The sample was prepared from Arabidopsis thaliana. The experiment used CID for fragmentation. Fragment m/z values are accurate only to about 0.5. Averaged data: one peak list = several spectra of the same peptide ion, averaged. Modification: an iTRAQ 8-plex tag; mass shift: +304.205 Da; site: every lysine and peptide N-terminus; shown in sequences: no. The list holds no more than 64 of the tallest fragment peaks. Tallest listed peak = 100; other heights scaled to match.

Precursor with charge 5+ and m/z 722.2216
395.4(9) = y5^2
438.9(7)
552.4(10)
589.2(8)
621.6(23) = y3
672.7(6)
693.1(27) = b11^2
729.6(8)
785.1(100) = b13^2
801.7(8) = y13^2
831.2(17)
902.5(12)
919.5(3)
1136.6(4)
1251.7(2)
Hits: {"RPQEVGAAEAAALPVAGLTALQALTNPAGLK": "60%"}